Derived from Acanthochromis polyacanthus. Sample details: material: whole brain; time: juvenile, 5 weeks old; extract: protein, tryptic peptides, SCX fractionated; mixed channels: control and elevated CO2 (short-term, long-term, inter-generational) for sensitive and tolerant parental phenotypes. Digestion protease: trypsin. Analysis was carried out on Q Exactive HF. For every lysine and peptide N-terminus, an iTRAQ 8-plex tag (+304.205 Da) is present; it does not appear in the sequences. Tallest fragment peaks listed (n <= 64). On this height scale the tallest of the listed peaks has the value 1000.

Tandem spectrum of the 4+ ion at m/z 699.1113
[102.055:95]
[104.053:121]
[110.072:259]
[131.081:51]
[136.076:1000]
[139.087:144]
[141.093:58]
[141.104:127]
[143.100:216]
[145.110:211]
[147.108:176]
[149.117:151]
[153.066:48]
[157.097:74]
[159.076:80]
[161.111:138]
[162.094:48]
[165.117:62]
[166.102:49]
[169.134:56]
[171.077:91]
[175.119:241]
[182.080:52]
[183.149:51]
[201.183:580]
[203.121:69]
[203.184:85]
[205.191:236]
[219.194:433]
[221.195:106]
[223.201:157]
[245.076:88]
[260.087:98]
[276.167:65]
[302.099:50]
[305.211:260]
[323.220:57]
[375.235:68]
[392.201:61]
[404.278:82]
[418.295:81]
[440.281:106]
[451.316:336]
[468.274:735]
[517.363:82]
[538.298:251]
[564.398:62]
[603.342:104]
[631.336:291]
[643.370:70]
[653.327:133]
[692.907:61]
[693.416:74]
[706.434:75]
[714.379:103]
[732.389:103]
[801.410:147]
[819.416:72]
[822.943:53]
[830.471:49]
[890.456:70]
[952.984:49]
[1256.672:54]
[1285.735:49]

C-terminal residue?
R, arginine.

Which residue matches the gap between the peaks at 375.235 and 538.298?
Between the peaks lies a gap of 163.063, matching tyrosine (Y), for which the residue mass is 163.063.

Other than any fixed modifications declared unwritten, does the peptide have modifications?
No, none to report.

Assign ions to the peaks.
175.12 is y1 +R; 276.17 is y2 +T; 375.24 is y3 +V; 538.30 is y4 +Y; 653.33 is y5 +D; 1285.74 is y8 +SLK; 643.37 is y8++; 692.91 is y9++ +V; 822.94 is y11++ +EM; 468.27 is b1 +Y; 631.34 is b2 +Y; 732.39 is b3 +T; 819.42 is b4 +S; 890.46 is b5 +A; 714.38 is b3-H2O; 801.41 is b4-H2O; 440.28 is a1; 603.34 is a2; 131.08 is internal SA-CO; 159.08 is internal SA; 245.08 is internal DE; 260.09 is internal SGD; 302.10 is internal GDE; 102.06 is immonium E; 104.05 is immonium M; 136.08 is immonium Y; 305.21 is tag ion

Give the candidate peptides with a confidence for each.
{"YYTSASGDEMVSLKDYVTR": "99%"}

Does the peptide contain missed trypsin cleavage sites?
Cleavage did not occur after K14; the total is 1.

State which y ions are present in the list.
y1, y2, y3, y4, y5, y8, y9 and y11.

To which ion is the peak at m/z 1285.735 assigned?
That peak, m/z 1285.735, is y8: the last 8 residues (SLKDYVTR), charge 1+.